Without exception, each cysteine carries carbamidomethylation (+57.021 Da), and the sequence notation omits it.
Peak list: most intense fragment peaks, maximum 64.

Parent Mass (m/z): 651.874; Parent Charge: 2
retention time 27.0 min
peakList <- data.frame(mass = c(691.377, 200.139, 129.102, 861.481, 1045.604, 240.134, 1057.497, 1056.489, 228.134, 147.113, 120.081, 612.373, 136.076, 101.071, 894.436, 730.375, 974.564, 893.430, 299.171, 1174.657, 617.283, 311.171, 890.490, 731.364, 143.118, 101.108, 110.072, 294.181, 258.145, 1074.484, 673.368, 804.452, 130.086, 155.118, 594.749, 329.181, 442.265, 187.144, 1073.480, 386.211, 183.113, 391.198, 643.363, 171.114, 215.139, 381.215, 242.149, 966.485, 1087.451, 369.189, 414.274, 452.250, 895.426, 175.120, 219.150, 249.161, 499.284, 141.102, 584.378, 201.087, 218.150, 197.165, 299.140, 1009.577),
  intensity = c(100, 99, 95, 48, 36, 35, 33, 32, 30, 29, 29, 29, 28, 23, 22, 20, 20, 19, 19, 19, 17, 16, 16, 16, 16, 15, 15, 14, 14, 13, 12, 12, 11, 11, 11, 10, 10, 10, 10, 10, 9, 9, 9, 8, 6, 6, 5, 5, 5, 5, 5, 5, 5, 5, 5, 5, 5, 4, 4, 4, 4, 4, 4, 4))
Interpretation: KEALGIPAAASFK (99%)
Mods: none | Bond coverage: 10 of 12 | Source protein: Bifunctional purine biosynthesis protein ATIC (ATIC, P31939) | Position in protein: 254-266 | Organism: Homo sapiens | Measured neutral mass: 1301.733 Da
Fragment assignments: 101.11: a1; 120.08: Imm-F; 129.10: y1-H2O; 130.09: y1-NH3; 143.12: int LG-CO; 147.11: y1; 171.11: int LG; 201.09: int EA; 240.13: b2-H2O; 242.15: int ALG; 258.15: b2; 294.18: y2; 311.17: b3-H2O; 329.18: b3; 381.22: y3; 414.27: a4; 442.27: b4; 452.25: y4; 499.28: b5; 584.38: a6; 612.37: b6; 643.36: p-NH3^2; 673.37: y7-H2O; 691.38: y7; 804.45: y8; 861.48: y9; 974.56: y10; 1009.58: b11; 1045.60: y11; 1174.66: y12

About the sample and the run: Source organism: Homo sapiens. Sample details: run type: fraction series; strain: Hep3B; material: cells; health: hepatocellular carcinoma; method: Q Exactive, data-dependent LC-MS/MS; fraction: fraction 8. Dissociation method: HCD.